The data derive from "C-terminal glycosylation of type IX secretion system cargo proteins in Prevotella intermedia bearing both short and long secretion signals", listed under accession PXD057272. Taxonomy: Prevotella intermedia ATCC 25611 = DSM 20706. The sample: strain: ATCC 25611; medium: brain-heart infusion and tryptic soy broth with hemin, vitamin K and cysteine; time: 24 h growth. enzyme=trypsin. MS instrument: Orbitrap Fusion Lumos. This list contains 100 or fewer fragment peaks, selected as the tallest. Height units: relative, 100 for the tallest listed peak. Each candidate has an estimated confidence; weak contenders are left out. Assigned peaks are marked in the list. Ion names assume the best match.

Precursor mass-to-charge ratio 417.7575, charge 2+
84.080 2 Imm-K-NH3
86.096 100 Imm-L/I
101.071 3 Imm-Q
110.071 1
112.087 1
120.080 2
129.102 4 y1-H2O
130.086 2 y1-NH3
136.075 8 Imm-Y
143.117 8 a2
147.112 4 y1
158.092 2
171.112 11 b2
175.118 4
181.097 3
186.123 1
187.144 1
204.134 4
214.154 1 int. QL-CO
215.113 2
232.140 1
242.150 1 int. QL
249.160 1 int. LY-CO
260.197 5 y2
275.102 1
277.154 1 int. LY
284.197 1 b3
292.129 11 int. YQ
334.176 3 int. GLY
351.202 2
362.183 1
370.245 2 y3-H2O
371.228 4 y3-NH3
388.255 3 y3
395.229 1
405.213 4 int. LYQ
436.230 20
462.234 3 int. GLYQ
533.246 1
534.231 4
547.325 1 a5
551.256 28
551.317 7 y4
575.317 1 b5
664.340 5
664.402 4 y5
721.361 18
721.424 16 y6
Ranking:
  LGLYQLK (99%)
Molecular formula: C40H67N9O10; Monoisotopic mass: 833.5011 Da; Intensity explained: 67%; Bond coverage: 6 of 6; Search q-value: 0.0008; Precursor neutral mass: 833.500 Da; Residues the ladder does not order: none